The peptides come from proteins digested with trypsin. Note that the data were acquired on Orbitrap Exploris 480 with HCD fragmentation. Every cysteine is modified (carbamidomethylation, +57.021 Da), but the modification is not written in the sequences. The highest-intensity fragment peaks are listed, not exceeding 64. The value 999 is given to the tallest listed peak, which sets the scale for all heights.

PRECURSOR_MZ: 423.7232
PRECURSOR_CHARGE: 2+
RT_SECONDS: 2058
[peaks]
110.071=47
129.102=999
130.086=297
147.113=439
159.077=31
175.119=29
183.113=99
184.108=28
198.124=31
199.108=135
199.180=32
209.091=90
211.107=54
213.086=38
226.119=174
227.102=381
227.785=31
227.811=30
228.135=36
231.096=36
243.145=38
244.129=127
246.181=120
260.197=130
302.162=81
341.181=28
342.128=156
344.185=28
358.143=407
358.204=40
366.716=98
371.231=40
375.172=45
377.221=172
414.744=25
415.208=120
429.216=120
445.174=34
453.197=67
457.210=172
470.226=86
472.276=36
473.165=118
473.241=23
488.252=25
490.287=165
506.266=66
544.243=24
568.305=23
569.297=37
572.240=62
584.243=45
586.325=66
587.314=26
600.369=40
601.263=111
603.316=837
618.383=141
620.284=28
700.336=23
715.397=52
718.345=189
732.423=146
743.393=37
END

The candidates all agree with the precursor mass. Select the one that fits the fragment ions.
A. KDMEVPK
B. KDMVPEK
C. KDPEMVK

Best fit: C
Series b and y, matched ions: 8 for A, 8 for B and 12 for C.

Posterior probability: 0.99
Ion assignments: 129.10 = y1-H2O, 130.09 = y1-NH3, 147.11 = y1, 213.09 = internal DP, 226.12 = b2-H2O, 227.10 = b2-NH3, 244.13 = b2, 246.18 = y2, 302.16 = y5++, 341.18 = b3, 342.13 = internal DPE, 358.14 = internal PEM, 377.22 = y3, 415.21 = precursor-NH3++, 453.20 = b4-NH3, 457.21 = internal PEMV, 470.23 = b4, 488.25 = y4-H2O, 506.27 = y4, 584.24 = b5-NH3, 601.26 = b5, 603.32 = y5, 700.34 = b6, 718.35 = y6